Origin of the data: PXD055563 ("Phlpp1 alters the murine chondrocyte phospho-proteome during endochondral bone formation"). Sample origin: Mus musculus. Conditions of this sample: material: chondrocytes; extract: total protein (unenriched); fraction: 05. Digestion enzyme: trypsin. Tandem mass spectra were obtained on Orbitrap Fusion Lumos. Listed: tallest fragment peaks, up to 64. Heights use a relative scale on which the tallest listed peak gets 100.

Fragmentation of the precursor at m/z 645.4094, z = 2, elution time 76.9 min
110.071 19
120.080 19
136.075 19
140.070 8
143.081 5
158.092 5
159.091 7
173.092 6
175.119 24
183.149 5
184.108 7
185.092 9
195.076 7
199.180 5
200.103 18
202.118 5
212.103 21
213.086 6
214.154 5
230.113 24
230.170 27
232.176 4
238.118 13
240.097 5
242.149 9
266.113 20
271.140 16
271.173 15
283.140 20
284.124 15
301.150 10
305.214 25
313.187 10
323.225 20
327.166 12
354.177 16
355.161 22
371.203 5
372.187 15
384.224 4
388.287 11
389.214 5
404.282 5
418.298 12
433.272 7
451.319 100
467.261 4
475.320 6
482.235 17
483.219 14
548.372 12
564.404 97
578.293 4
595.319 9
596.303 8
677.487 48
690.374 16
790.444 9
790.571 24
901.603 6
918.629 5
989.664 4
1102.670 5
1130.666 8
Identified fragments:
int AA 143.08
int TA 173.09
int AQ 200.10
a2+ 202.12
b2-H2O+ 212.10
b2-NH3+ 213.09
int QL-CO 214.15
b2+ 230.11
int QL 242.15
int AAQ 271.14
b3-H2O+ 283.14
b3-NH3+ 284.12
b3+ 301.15
whole tag 305.21
int AQL 313.19
b4-H2O+ 354.18
b4-NH3+ 355.16
b4+ 372.19
int AAQL 384.22
y1+ 451.32
b5-H2O+ 482.24
b5-NH3+ 483.22
y2+ 564.40
b6-H2O+ 595.32
b6-NH3+ 596.30
y3+ 677.49
y4+ 790.57
y5-NH3+ 901.60
y5+ 918.63
y6+ 989.66
Candidates, best first:
  QTAAQLILK(tmtpro), 99%
Mods: a TMTpro tag on K9
Elemental formula: C52[13C]7H105N13[15N]2O16
Calculated monoisotopic mass: 1288.8039 Da
Explained intensity: 62%
Cleavages seen: 7 of 8
Protein match: Core histone macro-H2A.1 (Macroh2a1, Q9QZQ8)
Protein's organism: Mus musculus
Residues the ladder does not order: Q1-T2